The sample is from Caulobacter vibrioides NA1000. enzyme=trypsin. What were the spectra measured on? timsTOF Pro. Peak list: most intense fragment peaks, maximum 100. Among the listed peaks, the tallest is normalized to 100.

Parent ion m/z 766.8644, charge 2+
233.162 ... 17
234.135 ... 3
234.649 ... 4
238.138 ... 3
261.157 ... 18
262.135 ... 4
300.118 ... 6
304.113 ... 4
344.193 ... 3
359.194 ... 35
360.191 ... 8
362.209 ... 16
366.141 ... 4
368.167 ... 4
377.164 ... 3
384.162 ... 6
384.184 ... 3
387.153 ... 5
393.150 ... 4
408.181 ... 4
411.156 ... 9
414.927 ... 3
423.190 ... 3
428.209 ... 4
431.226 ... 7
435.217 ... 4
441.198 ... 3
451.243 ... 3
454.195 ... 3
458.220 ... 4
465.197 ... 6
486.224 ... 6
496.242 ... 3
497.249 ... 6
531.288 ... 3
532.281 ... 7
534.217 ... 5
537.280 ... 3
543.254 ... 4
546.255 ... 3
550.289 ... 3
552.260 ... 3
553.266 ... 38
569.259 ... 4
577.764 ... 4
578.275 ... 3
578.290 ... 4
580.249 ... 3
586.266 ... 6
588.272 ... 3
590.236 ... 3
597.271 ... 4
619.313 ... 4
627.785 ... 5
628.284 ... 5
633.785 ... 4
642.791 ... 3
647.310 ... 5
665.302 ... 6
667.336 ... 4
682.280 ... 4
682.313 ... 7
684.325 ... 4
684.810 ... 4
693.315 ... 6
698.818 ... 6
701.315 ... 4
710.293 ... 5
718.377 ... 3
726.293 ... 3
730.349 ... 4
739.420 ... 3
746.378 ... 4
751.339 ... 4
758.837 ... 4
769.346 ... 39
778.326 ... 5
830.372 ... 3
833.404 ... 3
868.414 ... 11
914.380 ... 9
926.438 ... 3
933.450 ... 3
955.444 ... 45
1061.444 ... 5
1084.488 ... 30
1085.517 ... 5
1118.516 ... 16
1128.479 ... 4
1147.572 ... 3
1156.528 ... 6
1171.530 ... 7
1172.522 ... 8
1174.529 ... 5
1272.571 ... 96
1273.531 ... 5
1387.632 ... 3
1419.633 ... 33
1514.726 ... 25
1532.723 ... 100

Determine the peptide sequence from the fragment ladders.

For the precursor at m/z 766.8644 in charge state 2+, the neutral mass is 1531.714 Da.

y series, C-terminal residue first, counted from water plus a proton (19.018):
y2 262.135: +243.117 = a gap that fits D + K, or G + W, or R + S (order open)
y3 359.194: +97.059 = P
y4 496.242: +137.048 = H
y5 553.266: +57.024 = G
y6 682.313: +129.047 = E
y7 769.346: +87.033 = S
y8 868.414: +99.068 = V
y9 955.444: +87.030 = S
y10 1084.488: +129.044 = E
y11 1171.530: +87.042 = S
y12 1272.571: +101.041 = T
y13 1419.633: +147.062 = F
From the final y ion to the whole peptide (MH+): 113.09 = L/I

For the b series, read from the N-terminus and start from a proton (1.007):
b2 261.157: +260.150 = a gap that fits F + L/I (order open)
b3 362.209: +101.052 = T
b5 578.275: +216.066 = a gap that fits D + T, or E + S (order open)
b6 665.302: +87.027 = S
b 1174.529: +509.227 = an open gap
Step from the final b ion to the whole peptide (MH+ - H2O): 340.18 = an open gap

Reading, N- to C-terminus: LFTSESVSEGHP<gap 243.117> (unresolved stretches are given as masses). Each L may be isoleucine.

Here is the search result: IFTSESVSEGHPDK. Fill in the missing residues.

- DK: calculated 243.122, observed 243.117
Its calculated mass is 1531.715 Da, and the precursor gives 1531.714.

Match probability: 99%
Peak assignments: 262.135 y(2); 359.194 y(3); 496.242 y(4); 553.266 y(5); 682.313 y(6); 769.346 y(7); 868.414 y(8); 955.444 y(9); 1084.488 y(10); 1171.530 y(11); 586.266 y(11)²⁺; 1272.571 y(12); 1419.633 y(13); 261.157 b(2); 362.209 b(3); 578.275 b(5); 665.302 b(6); 1174.529 b(11); 751.339 y(7)-H2O; 627.785 y(12)-H2O²⁺; 628.284 y(12)-NH3²⁺; 701.315 y(13)-H2O²⁺; 344.193 b(3)-H2O; 431.226 b(4)-H2O; 647.310 b(6)-H2O; 746.378 b(7)-H2O; 833.404 b(8)-H2O; 1156.528 b(11)-H2O; 684.810 b(13)-H2O²⁺; 233.162 a(2); 550.289 a(5); 1532.723 precursor; 304.113 internal SES; 465.197 internal FTSE